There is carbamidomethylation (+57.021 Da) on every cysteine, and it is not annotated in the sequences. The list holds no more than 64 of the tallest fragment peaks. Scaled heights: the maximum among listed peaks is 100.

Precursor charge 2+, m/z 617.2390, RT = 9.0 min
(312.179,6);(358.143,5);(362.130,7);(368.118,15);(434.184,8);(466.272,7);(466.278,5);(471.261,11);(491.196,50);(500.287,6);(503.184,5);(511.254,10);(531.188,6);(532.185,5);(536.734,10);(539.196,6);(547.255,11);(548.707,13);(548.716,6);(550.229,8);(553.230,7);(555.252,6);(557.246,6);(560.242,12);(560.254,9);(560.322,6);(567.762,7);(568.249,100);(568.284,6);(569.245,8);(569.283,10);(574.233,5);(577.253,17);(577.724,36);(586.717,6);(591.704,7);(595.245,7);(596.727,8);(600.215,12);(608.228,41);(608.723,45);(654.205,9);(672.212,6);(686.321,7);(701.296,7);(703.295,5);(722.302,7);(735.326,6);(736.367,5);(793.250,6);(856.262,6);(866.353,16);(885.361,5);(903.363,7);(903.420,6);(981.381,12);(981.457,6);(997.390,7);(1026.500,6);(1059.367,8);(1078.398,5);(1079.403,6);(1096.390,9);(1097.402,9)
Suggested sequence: HDDYY(+79.97)RER
Probability: 60%
Alternatives: HDDY(+79.97)YRER (prob. 35%)
Taxon: Homo sapiens
Peak assignments for the first candidate:
mz,ion
703.295,y_4
866.353,y_5
981.381,y_6
491.196,y_6++
1096.390,y_7
548.707,y_7++
368.118,b_3
531.188,b_4
1059.367,b_7
1078.398,y_7-H2O
1079.403,y_7-NH3
503.184,a_4
568.249,precursor-H3PO4++
608.228,precursor-H2O++
608.723,precursor-NH3++
1097.402,y_7 isotope

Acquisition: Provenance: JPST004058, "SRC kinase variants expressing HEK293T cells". Sample origin: Homo sapiens. The sample: strain: HEK293T; material: cell lysate; extract: TiO2 phosphopeptide enrichment. Enzyme: trypsin.